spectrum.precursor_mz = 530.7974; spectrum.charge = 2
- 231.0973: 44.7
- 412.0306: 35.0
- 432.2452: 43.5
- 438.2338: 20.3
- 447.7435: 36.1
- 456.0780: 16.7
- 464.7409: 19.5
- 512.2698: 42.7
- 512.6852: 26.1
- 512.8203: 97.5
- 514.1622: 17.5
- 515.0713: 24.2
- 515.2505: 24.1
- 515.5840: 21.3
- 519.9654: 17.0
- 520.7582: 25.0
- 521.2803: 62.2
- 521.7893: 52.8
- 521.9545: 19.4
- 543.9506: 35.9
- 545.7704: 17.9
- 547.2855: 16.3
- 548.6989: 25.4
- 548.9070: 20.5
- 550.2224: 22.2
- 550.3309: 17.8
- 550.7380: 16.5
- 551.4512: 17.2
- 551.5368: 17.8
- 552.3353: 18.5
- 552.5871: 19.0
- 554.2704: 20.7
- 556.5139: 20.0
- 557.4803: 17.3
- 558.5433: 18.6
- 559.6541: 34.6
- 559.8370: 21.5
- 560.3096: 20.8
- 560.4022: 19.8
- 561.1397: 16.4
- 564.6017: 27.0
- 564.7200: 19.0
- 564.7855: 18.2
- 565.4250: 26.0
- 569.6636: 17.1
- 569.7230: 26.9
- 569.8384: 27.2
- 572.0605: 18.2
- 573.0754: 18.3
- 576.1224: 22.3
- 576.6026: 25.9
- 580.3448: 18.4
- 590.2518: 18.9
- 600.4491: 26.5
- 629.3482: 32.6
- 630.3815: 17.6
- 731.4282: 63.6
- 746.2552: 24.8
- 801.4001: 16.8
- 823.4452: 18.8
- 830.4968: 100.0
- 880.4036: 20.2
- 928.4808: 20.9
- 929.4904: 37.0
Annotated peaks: y4 432.2452; y6 +VV 630.3815; y7 +T 731.4282; y8 +V 830.4968; b2 +TE 231.0973; b6 629.3482; b8 +GD 801.4001; b9 +K 929.4904; b5-H2O 512.2698; prec-H2O(2+) 521.7893
ID: TEVTVVGDKL (confidence 99%)
Mass error: -0.9 ppm; Explained intensity: 26%; Cleavages seen: 6 of 9; Measured neutral mass: 1059.580 Da; Order taken from the database: T1-E2, G7-D8

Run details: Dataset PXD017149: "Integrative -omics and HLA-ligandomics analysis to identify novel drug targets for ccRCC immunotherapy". organism=Homo sapiens. Recorded for this sample: material: tumor tissue; clinical group: clear cell renal cell carcinoma; extract: HLA class I peptides (W6/32 immunoprecipitation). Note that the peptides were measured with no protease digestion. Data were collected with CID fragmentation on LTQ Orbitrap.